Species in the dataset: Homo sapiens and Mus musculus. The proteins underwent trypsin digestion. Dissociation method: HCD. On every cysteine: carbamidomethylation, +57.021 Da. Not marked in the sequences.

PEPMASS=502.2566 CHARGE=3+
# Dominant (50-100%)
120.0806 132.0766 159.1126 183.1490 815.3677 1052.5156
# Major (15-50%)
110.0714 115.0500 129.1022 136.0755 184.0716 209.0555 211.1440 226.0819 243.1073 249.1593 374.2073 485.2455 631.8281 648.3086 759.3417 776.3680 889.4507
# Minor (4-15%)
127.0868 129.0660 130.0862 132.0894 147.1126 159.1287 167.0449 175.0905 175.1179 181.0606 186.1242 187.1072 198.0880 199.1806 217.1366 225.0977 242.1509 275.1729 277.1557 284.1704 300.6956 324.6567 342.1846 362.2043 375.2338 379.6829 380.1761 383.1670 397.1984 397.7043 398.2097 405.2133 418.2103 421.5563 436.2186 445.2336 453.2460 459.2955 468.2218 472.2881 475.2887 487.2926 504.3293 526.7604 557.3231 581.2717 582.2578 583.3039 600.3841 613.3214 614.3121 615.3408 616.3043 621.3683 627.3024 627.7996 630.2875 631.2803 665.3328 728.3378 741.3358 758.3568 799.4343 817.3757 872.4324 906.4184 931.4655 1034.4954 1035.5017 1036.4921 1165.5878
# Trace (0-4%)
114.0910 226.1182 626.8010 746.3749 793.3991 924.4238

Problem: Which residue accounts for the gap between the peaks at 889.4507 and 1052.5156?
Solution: They sit 163.0649 apart, and that matches tyrosine (Y) (residue mass 163.0633).

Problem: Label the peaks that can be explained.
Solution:
m/z 147.1126: y1+ +K
m/z 284.1704: y2+ +H
m/z 398.2097: y3+ +N
m/z 485.2455: y4+ +S
m/z 648.3086: y5+ +Y
m/z 324.6567: y5++
m/z 776.3680: y6+ +Q
m/z 889.4507: y7+ +I
m/z 445.2336: y7++
m/z 1052.5156: y8+ +Y
m/z 526.7604: y8++
m/z 1165.5878: y9+ +I
m/z 583.3039: y9++
m/z 631.8281: y10++ +P
m/z 421.5563: y10+++
m/z 243.1073: b2+ +NQ
m/z 453.2460: b4+ +PI
m/z 616.3043: b5+ +Y
m/z 129.1022: y1-H2O+
m/z 130.0862: y1-NH3+
m/z 468.2218: y4-NH3+
m/z 631.2803: y5-NH3+
m/z 758.3568: y6-H2O+
m/z 759.3417: y6-NH3+
m/z 379.6829: y6-H2O++
m/z 380.1761: y6-NH3++
m/z 872.4324: y7-NH3+
m/z 1034.4954: y8-H2O+
m/z 1035.5017: y8-NH3+
m/z 225.0977: b2-H2O+
m/z 226.0819: b2-NH3+
m/z 436.2186: b4-NH3+
m/z 374.2073: PIY internal
m/z 405.2133: YIQ internal
m/z 487.2926: PIYI internal
m/z 110.0714: imm(H)
m/z 136.0755: imm(Y)

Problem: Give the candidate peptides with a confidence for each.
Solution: NQPIYIQYSNHK
Match probability: 0.99